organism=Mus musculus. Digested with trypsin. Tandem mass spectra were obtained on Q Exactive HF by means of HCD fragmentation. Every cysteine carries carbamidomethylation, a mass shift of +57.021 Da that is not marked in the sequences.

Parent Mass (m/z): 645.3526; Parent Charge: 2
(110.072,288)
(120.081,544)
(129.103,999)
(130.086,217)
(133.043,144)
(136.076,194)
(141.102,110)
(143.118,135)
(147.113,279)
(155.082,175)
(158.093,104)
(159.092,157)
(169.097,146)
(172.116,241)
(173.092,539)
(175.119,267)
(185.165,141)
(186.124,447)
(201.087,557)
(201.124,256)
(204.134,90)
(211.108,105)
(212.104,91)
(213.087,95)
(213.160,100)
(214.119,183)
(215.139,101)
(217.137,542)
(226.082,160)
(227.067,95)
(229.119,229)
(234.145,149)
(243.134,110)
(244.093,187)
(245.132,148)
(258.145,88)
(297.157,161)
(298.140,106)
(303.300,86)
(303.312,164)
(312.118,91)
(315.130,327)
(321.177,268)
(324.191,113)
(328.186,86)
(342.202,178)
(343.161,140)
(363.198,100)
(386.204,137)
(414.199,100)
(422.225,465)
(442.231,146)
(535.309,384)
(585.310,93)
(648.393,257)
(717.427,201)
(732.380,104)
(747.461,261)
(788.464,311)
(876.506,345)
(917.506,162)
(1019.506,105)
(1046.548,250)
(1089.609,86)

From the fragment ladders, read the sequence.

The precursor m/z of 645.3526 at charge 2+ translates to a neutral mass of 1288.691 Da.

y series, C-terminal residue first, counted from water plus a proton (19.018):
y1 147.113: +128.095 = K
y2 234.145: +87.032 = S
y3 321.177: +87.032 = S
y4 422.225: +101.048 = T
y5 535.309: +113.084 = L/I
y6 648.393: +113.084 = L/I
y7 747.461: +99.068 = V
y8 876.506: +129.045 = E
y10 1089.609: +213.103 = possibly G + R, or N + V
Gap from the last y ion to MH+: 200.09 = possibly A + E

b series from the N-terminal end, starting value H+ (1.007):
b2 201.087: +200.080 = possibly A + E
b3 315.130: +114.043 = N
b4 414.199: +99.069 = V

From these steps alone: {200.080}NVEVLLTSSK. L = Leu or Ile.

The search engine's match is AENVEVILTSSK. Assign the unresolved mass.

200.080: AE, 200.080 by calculation
The peptide's calculated mass is 1288.687 Da.

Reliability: confident, 99%
Assigned peaks:
129.103 → y1-H2O
130.086 → y1-NH3
147.113 → y1
173.092 → a2
201.087 → b2
234.145 → y2
315.130 → b3
321.177 → y3
324.191 → internal-EVI-H2O
328.186 → internal-VEV
342.202 → internal-EVI
343.161 → internal-ENV
386.204 → a4
414.199 → b4
422.225 → y4
442.231 → internal-NVEV
535.309 → y5
648.393 → y6
747.461 → y7
876.506 → y8
1089.609 → y10